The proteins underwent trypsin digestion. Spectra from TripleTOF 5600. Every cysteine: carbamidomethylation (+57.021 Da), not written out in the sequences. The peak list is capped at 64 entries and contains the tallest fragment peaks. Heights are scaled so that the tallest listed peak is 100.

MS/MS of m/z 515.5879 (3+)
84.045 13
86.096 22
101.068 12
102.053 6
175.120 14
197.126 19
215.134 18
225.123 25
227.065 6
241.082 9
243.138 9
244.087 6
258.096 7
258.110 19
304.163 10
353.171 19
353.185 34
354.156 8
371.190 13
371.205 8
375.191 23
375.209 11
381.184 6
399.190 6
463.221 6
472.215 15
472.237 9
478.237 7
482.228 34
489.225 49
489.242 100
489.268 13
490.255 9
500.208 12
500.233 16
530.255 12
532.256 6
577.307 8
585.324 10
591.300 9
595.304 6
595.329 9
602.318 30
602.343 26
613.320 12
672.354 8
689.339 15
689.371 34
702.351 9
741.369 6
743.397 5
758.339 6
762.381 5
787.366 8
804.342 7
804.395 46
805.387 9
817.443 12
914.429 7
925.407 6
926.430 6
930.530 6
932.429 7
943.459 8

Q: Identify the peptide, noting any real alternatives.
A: ELQELQDSLNAER - 99%

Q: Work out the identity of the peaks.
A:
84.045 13 Imm-E-H2O
86.096 22 Imm-L/I
101.068 12 unassigned
102.053 6 a1
175.120 14 y1
197.126 19 unassigned
215.134 18 unassigned
225.123 25 b2-H2O
227.065 6 unassigned
241.082 9 unassigned
243.138 9 b2
244.087 6 unassigned
258.096 7 unassigned
258.110 19 internal-QE
304.163 10 y2
353.171 19 unassigned
353.185 34 b3-H2O
354.156 8 unassigned
371.190 13 b3
371.205 8 unassigned
375.191 23 y3
375.209 11 unassigned
381.184 6 unassigned
399.190 6 unassigned
463.221 6 unassigned
472.215 15 y4-NH3
472.237 9 a4
478.237 7 unassigned
482.228 34 b4-H2O
489.225 49 unassigned
489.242 100 y4
489.268 13 unassigned
490.255 9 unassigned
500.208 12 unassigned
500.233 16 b4
530.255 12 unassigned
532.256 6 unassigned
577.307 8 unassigned
585.324 10 a5
591.300 9 unassigned
595.304 6 b5-H2O
595.329 9 unassigned
602.318 30 y5
602.343 26 unassigned
613.320 12 b5
672.354 8 unassigned
689.339 15 unassigned
689.371 34 y6
702.351 9 unassigned
741.369 6 b6
743.397 5 unassigned
758.339 6 unassigned
762.381 5 unassigned
787.366 8 y7-NH3
804.342 7 unassigned
804.395 46 y7
805.387 9 unassigned
817.443 12 unassigned
914.429 7 y8-H2O
925.407 6 unassigned
926.430 6 unassigned
930.530 6 unassigned
932.429 7 y8
943.459 8 unassigned